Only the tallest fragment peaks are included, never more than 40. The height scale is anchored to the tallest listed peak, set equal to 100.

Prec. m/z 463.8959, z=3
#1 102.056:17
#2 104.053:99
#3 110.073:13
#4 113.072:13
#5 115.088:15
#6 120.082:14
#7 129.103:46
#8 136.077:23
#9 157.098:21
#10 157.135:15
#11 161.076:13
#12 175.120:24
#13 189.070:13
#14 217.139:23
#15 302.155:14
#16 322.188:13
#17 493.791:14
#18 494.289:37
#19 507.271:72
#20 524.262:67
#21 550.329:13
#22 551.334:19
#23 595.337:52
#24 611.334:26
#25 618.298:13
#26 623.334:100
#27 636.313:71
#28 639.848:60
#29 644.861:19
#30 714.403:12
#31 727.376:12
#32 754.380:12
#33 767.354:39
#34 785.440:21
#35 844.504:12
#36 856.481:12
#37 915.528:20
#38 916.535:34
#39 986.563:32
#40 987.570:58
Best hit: RFYGVMEGQFR, 0.90
Mods: none; Molecular formula: C63H92N18O16S; Share of listed intensity explained: 57%; Backbone bonds with an ion: 6 of 10; From protein: Small ribosomal subunit protein uS4 (rpsD, A0A8S0XVB0); Species: Acididesulfobacillus acetoxydans; Neutral mass: 1388.666 Da; Order not shown by the fragments: R1-G4, G8-Q9
Matched peaks:
b5+	623.33
imm M	104.05
y4+	507.27
y5+	636.31
b4+	524.26
a5+	595.34
GV-CO internal	129.10
y6+	767.35
y1+	175.12
imm Y	136.08
GV internal	157.10
imm E	102.06
imm F	120.08
y5-H2O+	618.30
y2+	322.19
b6+	754.38

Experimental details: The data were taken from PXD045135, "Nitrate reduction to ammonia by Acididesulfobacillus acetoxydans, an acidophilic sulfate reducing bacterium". The sample is from Acididesulfobacillus acetoxydans. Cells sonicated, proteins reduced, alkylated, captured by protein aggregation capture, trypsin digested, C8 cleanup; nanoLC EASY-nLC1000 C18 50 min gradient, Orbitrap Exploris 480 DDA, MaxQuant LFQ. Protease used: trypsin. MS/MS on Orbitrap Exploris 480, fragmentation by HCD.